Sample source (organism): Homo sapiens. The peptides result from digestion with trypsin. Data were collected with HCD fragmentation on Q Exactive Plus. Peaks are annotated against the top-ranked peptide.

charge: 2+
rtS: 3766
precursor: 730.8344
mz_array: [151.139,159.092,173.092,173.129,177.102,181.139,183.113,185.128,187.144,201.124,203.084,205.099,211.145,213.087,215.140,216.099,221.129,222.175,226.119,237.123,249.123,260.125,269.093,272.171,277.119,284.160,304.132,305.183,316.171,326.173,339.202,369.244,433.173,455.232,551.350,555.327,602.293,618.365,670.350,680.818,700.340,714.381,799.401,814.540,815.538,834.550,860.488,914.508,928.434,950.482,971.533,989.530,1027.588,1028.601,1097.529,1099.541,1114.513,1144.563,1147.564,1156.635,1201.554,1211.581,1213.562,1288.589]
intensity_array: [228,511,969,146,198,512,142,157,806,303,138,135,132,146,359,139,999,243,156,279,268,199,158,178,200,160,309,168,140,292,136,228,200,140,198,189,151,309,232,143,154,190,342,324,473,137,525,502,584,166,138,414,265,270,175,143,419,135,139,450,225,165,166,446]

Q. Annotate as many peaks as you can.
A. 151.139 is y1; 159.092 is W immonium; 173.092 is b2; 222.175 is y2; 260.125 is b3; 369.244 is y3; 555.327 is y4; 670.350 is y5; 799.401 is y6; 928.434 is y7; 1114.513 is y8; 1201.554 is y9; 1288.589 is y10

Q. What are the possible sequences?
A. TASSWEEDWFAK(+4)
Match probability: 99%
Other possibilities: none close

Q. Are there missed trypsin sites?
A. None.

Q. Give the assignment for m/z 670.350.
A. Ion: y5. m/z: 670.350. Corresponds to the last 5 residues (DWFAK), charge 1+.

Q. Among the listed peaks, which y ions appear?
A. y1, y2, y3, y4, y5, y6, y7, y8, y9 and y10.

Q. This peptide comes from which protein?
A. Carbohydrate sulfotransferase 12 (CHST12, Q9NRB3), residues 372 to 383.